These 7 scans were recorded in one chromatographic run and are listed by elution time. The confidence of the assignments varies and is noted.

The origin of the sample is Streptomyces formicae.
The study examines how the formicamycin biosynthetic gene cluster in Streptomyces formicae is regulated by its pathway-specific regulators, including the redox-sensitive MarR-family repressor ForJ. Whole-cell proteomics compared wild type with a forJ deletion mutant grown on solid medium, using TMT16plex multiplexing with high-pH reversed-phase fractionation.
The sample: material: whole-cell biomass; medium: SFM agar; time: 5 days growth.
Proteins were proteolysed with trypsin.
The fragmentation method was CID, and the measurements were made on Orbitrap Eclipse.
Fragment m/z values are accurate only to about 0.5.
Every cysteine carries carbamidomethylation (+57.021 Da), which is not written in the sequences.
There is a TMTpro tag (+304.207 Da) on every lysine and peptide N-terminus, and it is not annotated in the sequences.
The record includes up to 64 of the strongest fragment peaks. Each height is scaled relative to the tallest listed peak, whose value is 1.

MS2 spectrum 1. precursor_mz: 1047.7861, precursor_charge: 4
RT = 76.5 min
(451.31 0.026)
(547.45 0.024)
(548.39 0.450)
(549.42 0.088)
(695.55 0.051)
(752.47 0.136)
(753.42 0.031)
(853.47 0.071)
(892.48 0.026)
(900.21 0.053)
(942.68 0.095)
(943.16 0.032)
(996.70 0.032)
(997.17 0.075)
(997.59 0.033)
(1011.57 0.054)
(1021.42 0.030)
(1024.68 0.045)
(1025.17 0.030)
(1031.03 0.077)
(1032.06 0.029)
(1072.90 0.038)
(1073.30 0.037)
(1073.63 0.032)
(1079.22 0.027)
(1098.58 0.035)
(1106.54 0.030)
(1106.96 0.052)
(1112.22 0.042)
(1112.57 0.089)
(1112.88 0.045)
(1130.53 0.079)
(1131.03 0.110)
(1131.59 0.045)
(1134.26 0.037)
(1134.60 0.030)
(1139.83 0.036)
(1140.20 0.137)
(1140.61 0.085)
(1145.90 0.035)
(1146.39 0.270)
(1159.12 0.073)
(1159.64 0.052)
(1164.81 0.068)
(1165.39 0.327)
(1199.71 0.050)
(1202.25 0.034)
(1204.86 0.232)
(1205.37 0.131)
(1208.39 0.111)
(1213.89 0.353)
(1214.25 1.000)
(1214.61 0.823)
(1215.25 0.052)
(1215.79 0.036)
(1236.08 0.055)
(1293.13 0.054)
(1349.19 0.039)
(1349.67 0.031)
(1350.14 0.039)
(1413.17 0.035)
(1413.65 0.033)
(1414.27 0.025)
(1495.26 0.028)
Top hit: RVTETELAAHEAGLSCDDPINIQYTSGTTGFPK picked at isotope +1 (85%); alternatively RVTETELAAHEAGLSCDDPIN[+0.9840]IQYTSGTTGFPK (10%)
Species: Streptomyces formicae | Order taken from the database: R1-S15, C16-D18, P19-I22, G27-T28
Peak identities under the best match: [(451.31, "y1"), (548.39, "y2"), (695.55, "y3"), (752.47, "y4"), (853.47, "y5"), (1011.57, "y7"), (1098.58, "y8"), (1199.71, "y9"), (1159.64, "y18²⁺"), (1131.03, "b18²⁺"), (1349.19, "b22²⁺"), (1413.17, "b23²⁺"), (942.68, "b23³⁺"), (1112.57, "b28³⁺"), (1165.39, "b30³⁺"), (1214.25, "b31³⁺"), (1140.20, "b29-H2O³⁺ or b29-NH3³⁺"), (549.42, "y2+i"), (753.42, "y4+i")]

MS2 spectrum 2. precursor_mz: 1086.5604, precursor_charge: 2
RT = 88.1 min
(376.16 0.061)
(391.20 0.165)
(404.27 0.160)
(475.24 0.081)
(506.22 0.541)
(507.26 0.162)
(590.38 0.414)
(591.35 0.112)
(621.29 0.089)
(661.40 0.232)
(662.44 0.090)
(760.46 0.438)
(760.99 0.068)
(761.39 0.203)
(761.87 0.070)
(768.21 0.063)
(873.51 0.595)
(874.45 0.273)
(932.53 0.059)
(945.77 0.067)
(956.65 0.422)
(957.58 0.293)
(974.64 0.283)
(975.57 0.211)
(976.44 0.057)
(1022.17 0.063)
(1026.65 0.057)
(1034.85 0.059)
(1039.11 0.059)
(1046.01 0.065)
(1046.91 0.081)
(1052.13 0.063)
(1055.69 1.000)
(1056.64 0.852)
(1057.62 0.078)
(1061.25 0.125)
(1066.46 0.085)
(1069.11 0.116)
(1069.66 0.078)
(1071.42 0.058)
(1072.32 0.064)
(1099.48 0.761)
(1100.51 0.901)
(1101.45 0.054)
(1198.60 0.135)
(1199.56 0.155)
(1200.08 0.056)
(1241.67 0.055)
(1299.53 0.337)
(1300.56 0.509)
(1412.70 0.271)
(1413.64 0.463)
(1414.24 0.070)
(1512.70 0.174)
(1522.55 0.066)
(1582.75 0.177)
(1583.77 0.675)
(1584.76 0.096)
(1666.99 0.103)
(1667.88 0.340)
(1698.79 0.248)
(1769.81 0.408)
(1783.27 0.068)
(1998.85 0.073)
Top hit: VADAVITVPAYFN[+0.9840]DSER (99%)
Species: Streptomyces formicae | Order taken from the database: P9-A10, S15-R17
Peak identities: [(391.20, "y3"), (506.22, "y4"), (621.29, "y5"), (768.21, "y6"), (1099.48, "y9"), (1198.60, "y10"), (1299.53, "y11"), (1412.70, "y12"), (1582.75, "y14"), (404.27, "b1"), (475.24, "b2"), (590.38, "b3"), (661.40, "b4"), (760.46, "b5"), (873.51, "b6"), (974.64, "b7"), (1241.67, "b10"), (1666.99, "b13"), (956.65, "b7-H2O"), (1055.69, "b8-H2O"), (376.16, "a1"), (507.26, "y4+i"), (591.35, "b3+i"), (662.44, "b4+i"), (874.45, "b6+i"), (957.58, "b7-H2O+i"), (975.57, "b7+i"), (1056.64, "b8-H2O+i")]

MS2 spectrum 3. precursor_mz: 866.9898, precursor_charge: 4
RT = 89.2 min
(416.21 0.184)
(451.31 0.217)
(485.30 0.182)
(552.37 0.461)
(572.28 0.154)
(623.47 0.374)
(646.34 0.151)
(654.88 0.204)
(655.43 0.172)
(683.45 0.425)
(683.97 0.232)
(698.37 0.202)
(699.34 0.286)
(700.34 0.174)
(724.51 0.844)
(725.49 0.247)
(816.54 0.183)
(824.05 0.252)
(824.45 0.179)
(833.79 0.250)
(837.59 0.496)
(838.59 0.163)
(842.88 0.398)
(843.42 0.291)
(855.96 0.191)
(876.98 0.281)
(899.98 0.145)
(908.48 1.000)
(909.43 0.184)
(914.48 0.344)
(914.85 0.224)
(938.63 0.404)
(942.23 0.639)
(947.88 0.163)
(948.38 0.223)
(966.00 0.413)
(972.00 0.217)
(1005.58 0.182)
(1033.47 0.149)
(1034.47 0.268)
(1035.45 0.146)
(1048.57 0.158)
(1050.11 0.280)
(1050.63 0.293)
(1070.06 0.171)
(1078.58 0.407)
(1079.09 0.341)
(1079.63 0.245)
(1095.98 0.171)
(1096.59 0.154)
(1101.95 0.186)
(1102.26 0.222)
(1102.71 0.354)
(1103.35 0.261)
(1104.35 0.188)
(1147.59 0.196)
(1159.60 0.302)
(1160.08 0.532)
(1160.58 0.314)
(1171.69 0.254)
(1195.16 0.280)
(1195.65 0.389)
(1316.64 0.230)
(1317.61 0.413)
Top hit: ELVGLLNQHGPLAVGLTGEDAHTITATK picked at isotope +1 (98%)
Species: Streptomyces formicae | Order taken from the database: E1-L5, L6-Q8, P11-A13, V14-E19
Peak identities: [(451.31, "y1"), (552.37, "y2"), (623.47, "y3"), (724.51, "y4"), (837.59, "y5"), (938.63, "y6"), (1050.11, "y18²⁺"), (1078.58, "y19²⁺"), (816.54, "b5"), (1171.69, "b8"), (654.88, "b9²⁺"), (683.45, "b10²⁺"), (824.05, "b13²⁺"), (1102.26, "b19²⁺"), (1160.08, "b20²⁺"), (1195.65, "b21²⁺"), (842.88, "b22³⁺"), (914.48, "b24³⁺"), (725.49, "y4+i"), (838.59, "y5+i")]

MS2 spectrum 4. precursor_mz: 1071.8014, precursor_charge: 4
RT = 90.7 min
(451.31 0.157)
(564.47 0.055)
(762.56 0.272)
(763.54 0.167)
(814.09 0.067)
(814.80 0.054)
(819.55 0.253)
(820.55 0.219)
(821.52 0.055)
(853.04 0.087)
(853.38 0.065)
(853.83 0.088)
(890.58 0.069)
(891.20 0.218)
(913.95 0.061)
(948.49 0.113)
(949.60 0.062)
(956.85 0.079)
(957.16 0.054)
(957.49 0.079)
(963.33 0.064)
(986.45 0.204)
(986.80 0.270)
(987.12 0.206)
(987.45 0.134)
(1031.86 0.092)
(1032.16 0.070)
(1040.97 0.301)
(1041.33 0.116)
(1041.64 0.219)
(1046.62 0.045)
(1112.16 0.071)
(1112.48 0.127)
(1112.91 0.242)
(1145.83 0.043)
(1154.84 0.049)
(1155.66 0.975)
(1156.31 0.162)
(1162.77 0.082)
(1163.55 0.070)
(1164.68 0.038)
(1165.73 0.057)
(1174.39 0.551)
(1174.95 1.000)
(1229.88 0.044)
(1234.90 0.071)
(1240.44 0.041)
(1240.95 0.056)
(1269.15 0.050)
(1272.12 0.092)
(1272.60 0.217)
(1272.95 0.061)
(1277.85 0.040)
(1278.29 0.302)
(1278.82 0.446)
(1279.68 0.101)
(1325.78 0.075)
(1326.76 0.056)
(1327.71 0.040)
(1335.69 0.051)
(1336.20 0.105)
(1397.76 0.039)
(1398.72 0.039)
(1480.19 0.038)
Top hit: VLDSAIANAAHNYDHSDASSLVISEAYVDEGPTLK picked at isotope +3 (50%); alternatively VLDSAIANAAHN[+0.9840]YDHSDASSLVISEAYVDEGPTLK picked at isotope +2 (20%); alternatively VLDSAIAN[+0.9840]AAHNYDHSDASSLVISEAYVDEGPTLK picked at isotope +2 (20%)
Species: Streptomyces formicae
Peak identities under the best match: [(451.31, "y1"), (564.47, "y2"), (762.56, "y4"), (819.55, "y5"), (948.49, "y6"), (1162.77, "y8"), (1325.78, "y9"), (1278.82, "b22²⁺"), (853.04, "b22³⁺"), (986.45, "b26³⁺"), (1174.39, "b31³⁺"), (1046.62, "y7-NH3"), (1040.97, "b27³⁺ or b17-H2O²⁺"), (763.54, "y4+i"), (949.60, "y6+i"), (1326.76, "y9+i")]

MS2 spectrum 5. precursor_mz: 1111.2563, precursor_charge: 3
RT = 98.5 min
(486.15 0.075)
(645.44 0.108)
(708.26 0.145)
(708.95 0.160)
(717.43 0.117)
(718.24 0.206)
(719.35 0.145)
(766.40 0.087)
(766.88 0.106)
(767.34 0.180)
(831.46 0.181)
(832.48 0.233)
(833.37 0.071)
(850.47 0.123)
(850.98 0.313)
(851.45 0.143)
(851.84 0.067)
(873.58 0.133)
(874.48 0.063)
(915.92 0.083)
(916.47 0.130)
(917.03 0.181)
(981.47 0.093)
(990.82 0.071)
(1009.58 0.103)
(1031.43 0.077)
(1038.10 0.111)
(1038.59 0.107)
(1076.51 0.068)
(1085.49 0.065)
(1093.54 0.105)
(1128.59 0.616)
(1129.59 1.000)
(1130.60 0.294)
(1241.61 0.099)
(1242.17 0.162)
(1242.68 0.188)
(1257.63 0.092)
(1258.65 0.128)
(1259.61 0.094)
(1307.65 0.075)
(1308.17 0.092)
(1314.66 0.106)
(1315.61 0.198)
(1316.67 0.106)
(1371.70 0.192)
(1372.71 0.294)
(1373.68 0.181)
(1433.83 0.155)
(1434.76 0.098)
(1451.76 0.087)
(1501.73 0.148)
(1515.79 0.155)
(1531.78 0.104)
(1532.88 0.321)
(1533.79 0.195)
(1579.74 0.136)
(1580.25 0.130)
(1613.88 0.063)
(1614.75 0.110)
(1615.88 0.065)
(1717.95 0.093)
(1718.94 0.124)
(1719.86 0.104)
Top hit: AVGIDLGTTN[+0.9840]SVVSVLEGGEPTVITNAEGAR (75%)
Peak identities: [(718.24, "y7"), (831.46, "y8"), (1128.59, "y11"), (1257.63, "y12"), (1314.66, "y13"), (1371.70, "y14"), (1613.88, "y16"), (645.44, "b4"), (873.58, "b6"), (1433.83, "b12"), (1532.88, "b13"), (1718.94, "b15"), (916.47, "b16²⁺"), (1009.58, "b18²⁺"), (1038.10, "b19²⁺"), (1307.65, "b24²⁺"), (486.15, "y5-NH3"), (850.98, "b15-H2O²⁺"), (1242.17, "b23-H2O²⁺"), (1515.79, "b28²⁺ or b13-NH3"), (874.48, "b6+i"), (1434.76, "b12+i"), (1533.79, "b13+i"), (1719.86, "b15+i")]

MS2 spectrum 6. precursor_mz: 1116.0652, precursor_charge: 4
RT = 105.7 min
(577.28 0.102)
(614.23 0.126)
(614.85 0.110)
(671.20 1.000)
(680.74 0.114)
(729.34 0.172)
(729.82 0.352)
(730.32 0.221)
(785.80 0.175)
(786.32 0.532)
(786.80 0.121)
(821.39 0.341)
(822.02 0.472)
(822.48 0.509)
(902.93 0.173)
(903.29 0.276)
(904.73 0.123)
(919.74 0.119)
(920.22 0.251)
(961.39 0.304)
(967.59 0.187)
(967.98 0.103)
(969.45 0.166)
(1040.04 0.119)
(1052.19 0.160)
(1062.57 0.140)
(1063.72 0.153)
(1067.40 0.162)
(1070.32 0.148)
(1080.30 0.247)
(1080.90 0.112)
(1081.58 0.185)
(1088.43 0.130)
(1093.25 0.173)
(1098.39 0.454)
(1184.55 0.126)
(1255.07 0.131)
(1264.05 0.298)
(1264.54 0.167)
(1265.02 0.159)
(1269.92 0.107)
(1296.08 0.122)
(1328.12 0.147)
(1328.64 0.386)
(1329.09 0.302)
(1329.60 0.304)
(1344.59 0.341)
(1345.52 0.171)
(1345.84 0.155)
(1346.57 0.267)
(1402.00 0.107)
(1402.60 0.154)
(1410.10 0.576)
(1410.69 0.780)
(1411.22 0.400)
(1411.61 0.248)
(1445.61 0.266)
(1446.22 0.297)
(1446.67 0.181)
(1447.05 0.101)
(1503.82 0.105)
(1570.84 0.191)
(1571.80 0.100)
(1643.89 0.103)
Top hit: DLPAEQAESIVIAYEPVWAIGTGEVATPEDAQEVCGAIR picked at isotope +2 (60%)
Peak identities: [(1344.59, "y12"), (1445.61, "y13"), (1264.05, "y24²⁺"), (1328.12, "y25²⁺"), (1410.10, "y26²⁺"), (1570.84, "b12"), (1345.52, "y12+i"), (1571.80, "b12+i")]

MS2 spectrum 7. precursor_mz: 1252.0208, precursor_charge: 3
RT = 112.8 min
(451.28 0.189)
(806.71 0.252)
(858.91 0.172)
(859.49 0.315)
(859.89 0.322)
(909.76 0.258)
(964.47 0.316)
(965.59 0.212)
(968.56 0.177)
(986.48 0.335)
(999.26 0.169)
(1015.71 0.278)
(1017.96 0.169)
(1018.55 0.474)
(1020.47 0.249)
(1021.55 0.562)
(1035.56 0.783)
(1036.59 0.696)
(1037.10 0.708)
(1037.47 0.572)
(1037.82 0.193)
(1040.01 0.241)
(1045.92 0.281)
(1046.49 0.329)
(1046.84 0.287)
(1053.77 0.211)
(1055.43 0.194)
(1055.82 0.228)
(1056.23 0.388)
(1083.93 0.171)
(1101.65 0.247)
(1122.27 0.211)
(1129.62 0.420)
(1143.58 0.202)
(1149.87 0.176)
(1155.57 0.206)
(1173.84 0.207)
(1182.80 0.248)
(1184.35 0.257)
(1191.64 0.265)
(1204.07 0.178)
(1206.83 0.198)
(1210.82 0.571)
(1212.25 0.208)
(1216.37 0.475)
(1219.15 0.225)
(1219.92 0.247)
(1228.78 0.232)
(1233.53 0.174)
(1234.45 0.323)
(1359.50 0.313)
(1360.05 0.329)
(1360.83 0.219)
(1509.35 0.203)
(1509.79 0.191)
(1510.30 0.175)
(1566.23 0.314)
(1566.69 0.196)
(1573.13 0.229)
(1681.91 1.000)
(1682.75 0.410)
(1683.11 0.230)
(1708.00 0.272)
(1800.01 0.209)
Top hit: VVGFVASAPDFTGQPGVINGASELLGEVLGDK picked at isotope +2 (55%); alternatively VVGFVASAPDFTGQPGVIN[+0.9840]GASELLGEVLGDK picked at isotope +1 (20%)
Peak identities under the best match: [(451.28, "y1"), (1021.55, "y7"), (1129.62, "y20²⁺"), (1359.50, "y24²⁺"), (1035.56, "b8"), (859.49, "b6-H2O"), (964.47, "y6 or b7")]